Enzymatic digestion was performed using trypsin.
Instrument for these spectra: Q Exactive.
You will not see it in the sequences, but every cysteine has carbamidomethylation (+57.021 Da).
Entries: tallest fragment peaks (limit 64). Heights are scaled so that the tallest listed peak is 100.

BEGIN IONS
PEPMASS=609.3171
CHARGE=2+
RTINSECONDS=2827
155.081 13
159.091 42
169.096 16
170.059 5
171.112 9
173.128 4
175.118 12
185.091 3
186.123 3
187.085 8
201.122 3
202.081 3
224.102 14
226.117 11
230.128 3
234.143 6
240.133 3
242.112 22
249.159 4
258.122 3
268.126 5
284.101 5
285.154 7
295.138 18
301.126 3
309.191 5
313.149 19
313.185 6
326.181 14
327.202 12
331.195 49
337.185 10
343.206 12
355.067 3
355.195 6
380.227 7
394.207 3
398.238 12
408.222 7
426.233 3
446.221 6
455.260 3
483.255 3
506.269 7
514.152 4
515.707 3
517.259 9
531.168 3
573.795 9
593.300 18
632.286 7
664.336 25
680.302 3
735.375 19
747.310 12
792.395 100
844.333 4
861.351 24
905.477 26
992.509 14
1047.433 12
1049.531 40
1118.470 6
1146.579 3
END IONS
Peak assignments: 175.12 is y1 +R; 343.21 is y3 +PA; 506.27 is y4 +Y; 593.30 is y5 +S; 664.34 is y6 +A; 735.38 is y7 +A; 792.40 is y8 +G; 905.48 is y9 +I; 992.51 is y10 +S; 1049.53 is y11 +G; 1146.58 is y12 +P; 573.80 is y12++; 169.10 is b2 +AP; 226.12 is b3 +G; 313.15 is b4 +S; 426.23 is b5 +I; 483.26 is b6 +G; 326.18 is y3-NH3; 295.14 is b4-H2O; 408.22 is b5-H2O; 285.15 is a4; 398.24 is a5; 455.26 is a6; 155.08 is internal PG; 171.11 is internal IG; 173.13 is internal SI-CO; 201.12 is internal SI; 224.10 is internal PGS-H2O; 242.11 is internal PGS; 313.19 is internal IGAA; 355.20 is internal PGSI
Likeliest peptide: APGSIGAASYPAR 99%
Mods: none
Matched intensity: 63%
Bonds covered: 11 of 12
Order not shown by the fragments: P11-A12